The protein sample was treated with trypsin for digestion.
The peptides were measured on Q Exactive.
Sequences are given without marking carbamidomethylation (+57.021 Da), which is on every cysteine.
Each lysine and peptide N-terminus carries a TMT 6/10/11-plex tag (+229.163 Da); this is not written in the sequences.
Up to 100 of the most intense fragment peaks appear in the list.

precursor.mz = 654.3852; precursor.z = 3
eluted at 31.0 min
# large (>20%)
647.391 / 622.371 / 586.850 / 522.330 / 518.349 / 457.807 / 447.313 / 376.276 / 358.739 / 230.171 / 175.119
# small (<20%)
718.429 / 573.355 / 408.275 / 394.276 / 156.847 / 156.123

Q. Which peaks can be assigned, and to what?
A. 376.28: y1 +K; 447.31: y2 +A; 518.35: y3 +A; 647.39: y4 +E; 718.43: y5 +A; 358.74: b2 2+ +KE; 408.28: b3 2+ +V; 457.81: b4 2+ +V; 522.33: b5 2+ +E; 586.85: b6 2+ +E; 622.37: b7 2+ +A; 230.17: cleaved tag

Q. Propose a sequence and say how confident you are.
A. KEVVEEAAEAAK [0.99]

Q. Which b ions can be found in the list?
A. b2, b3, b4, b5, b6 and b7.

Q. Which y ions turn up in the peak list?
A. y1, y2, y3, y4 and y5.

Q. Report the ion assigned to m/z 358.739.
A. It is b2 2+ at m/z 358.739: the first 2 residues (KE), charge 2+.

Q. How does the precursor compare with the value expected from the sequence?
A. From the calculated m/z, 654.3889, an error of -5.7 ppm follows.